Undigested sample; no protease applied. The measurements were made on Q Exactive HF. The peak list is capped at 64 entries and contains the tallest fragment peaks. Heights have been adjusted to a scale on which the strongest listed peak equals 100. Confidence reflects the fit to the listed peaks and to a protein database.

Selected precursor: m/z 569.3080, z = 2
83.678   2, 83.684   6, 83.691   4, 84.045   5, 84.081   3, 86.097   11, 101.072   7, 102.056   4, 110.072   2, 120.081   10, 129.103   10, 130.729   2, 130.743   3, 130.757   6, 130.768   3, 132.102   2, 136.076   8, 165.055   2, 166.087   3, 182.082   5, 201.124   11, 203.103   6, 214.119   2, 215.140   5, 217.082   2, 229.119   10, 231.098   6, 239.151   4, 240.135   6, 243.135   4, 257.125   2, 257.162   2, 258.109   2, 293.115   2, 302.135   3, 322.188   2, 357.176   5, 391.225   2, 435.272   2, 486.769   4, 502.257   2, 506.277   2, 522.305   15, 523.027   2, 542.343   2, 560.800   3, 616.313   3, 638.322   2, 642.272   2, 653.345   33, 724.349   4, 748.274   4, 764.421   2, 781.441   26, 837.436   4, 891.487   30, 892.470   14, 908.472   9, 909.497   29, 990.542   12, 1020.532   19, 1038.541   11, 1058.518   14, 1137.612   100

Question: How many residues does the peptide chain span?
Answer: A total of 9 residues.

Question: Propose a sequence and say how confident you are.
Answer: VEQKMSIRF, almost certain

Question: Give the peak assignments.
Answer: 166.09 y_1, 322.19 y_2, 435.27 y_3, 522.31 y_4, 653.35 y_5, 781.44 y_6, 391.23 y_6 2+, 909.50 y_7, 1038.54 y_8, 229.12 b_2, 357.18 b_3, 616.31 b_5, 486.77 b_8 2+, 764.42 y_6-NH3, 891.49 y_7-H2O, 892.47 y_7-NH3, 1020.53 y_8-H2O, 201.12 a_2, 560.80 parent-NH3 2+, 1137.61 parent, 257.16 internal-QK, 258.11 internal-EQ, 84.05 immonium E-H2O, 84.08 immonium K-NH3, 86.10 immonium L/I, 101.07 immonium Q, 102.06 immonium E, 120.08 immonium F

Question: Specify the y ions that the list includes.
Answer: y1, y2, y3, y4, y5, y6, y7 and y8.

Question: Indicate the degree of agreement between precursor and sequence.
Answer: That is an error of +0.2 ppm, since the calculated m/z is 569.3079.